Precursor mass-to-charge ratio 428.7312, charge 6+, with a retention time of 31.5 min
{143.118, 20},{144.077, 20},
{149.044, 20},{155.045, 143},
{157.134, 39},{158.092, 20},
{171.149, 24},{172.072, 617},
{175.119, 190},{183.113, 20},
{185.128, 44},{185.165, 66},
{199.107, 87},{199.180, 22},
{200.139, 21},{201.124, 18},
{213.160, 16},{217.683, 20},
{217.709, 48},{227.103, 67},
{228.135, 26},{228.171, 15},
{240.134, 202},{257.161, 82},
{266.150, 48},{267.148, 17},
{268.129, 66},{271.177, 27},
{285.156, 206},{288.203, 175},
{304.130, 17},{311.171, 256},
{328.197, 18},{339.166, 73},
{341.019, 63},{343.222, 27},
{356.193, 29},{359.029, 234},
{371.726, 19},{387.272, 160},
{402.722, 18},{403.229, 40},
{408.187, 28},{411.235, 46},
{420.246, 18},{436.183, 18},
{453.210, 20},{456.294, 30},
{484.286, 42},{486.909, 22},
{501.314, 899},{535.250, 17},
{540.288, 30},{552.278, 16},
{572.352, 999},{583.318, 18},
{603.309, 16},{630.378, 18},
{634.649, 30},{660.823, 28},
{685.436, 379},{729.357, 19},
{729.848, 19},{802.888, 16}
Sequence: IVVKPEPSLFHDGREHSVHVER
How sure: 90%
PTMs: none | Molecular formula: C114H179N35O33 | Error: +1.2 ppm | Explained intensity: 8% | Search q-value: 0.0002 | Source protein: Laminin subunit alpha-2 (LAMA2, F1MMT2) | Observed mass: 2566.344 Da
Peaks accounted for:
{143.118, 20} (unassigned),{144.077, 20} (unassigned),
{149.044, 20} (unassigned),{155.045, 143} (unassigned),
{157.134, 39} (unassigned),{158.092, 20} (y1-NH3),
{171.149, 24} (unassigned),{172.072, 617} (unassigned),
{175.119, 190} (y1),{183.113, 20} (unassigned),
{185.128, 44} (unassigned),{185.165, 66} (a2),
{199.107, 87} (unassigned),{199.180, 22} (unassigned),
{200.139, 21} (unassigned),{201.124, 18} (unassigned),
{213.160, 16} (b2),{217.683, 20} (unassigned),
{217.709, 48} (unassigned),{227.103, 67} (unassigned),
{228.135, 26} (unassigned),{228.171, 15} (unassigned),
{240.134, 202} (unassigned),{257.161, 82} (unassigned),
{266.150, 48} (unassigned),{267.148, 17} (unassigned),
{268.129, 66} (unassigned),{271.177, 27} (unassigned),
{285.156, 206} (unassigned),{288.203, 175} (unassigned),
{304.130, 17} (unassigned),{311.171, 256} (unassigned),
{328.197, 18} (unassigned),{339.166, 73} (unassigned),
{341.019, 63} (unassigned),{343.222, 27} (unassigned),
{356.193, 29} (unassigned),{359.029, 234} (unassigned),
{371.726, 19} (unassigned),{387.272, 160} (unassigned),
{402.722, 18} (unassigned),{403.229, 40} (y3),
{408.187, 28} (unassigned),{411.235, 46} (unassigned),
{420.246, 18} (unassigned),{436.183, 18} (unassigned),
{453.210, 20} (unassigned),{456.294, 30} (unassigned),
{484.286, 42} (unassigned),{486.909, 22} (unassigned),
{501.314, 899} (unassigned),{535.250, 17} (unassigned),
{540.288, 30} (y4),{552.278, 16} (unassigned),
{572.352, 999} (unassigned),{583.318, 18} (unassigned),
{603.309, 16} (y10++),{630.378, 18} (unassigned),
{634.649, 30} (y16+++),{660.823, 28} (y11++),
{685.436, 379} (unassigned),{729.357, 19} (y12++),
{729.848, 19} (unassigned),{802.888, 16} (y13++)
Likely co-fragmented peptide: GNLANVIR/2 at m/z 428.75, with b2 172.072, b3 285.156, y2 288.203, b4 356.193, y3 387.272, y4 501.314, y5 572.352, y6 685.436

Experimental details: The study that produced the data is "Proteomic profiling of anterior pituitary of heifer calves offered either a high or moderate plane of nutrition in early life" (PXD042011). The sample was obtained from Bos taurus. Recorded for this sample: material: anterior pituitary; time: 21 weeks of age. The protease here was trypsin. The fragmentation method was HCD, and the measurements were made on Q Exactive HF.